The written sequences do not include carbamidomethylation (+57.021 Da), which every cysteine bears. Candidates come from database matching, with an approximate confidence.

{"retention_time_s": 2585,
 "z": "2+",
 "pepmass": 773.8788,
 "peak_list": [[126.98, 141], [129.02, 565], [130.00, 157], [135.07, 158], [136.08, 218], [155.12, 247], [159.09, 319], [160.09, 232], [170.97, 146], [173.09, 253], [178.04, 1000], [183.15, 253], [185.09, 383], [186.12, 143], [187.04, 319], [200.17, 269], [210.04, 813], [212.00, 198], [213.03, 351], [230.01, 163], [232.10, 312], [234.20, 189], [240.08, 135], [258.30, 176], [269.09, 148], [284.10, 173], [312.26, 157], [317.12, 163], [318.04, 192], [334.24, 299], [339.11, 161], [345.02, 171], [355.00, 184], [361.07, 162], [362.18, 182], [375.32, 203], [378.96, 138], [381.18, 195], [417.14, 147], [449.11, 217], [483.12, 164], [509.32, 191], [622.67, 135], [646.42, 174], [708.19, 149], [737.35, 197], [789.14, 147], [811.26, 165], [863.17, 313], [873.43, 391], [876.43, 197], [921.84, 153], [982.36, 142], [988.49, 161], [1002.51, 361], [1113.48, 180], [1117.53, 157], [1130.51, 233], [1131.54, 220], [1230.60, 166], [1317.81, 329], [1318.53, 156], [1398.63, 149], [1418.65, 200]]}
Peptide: KTSLEDFHLDEGR [0.99]
Mods: none; Chemical formula: C66H103N19O24; Theoretical neutral mass: 1545.7423 Da; Mass error: +0.5 ppm; Intensity explained: 19%; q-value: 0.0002; Measured neutral mass: 1545.743 Da; Stretches of unproven order: F7-D10, G12-R13
Fragment ions:
y2	232.10
y3	361.07
y7	873.43
y8	988.49
y9	1117.53
y10	1230.60
y11	1317.81
y12	1418.65
b2	230.01
b3	317.12
b2-H2O	212.00
b2-NH3	213.03

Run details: The proteins had been digested by trypsin. The experiment used HCD for fragmentation. Fragments were measured at unit resolution, so match them within 0.5 m/z.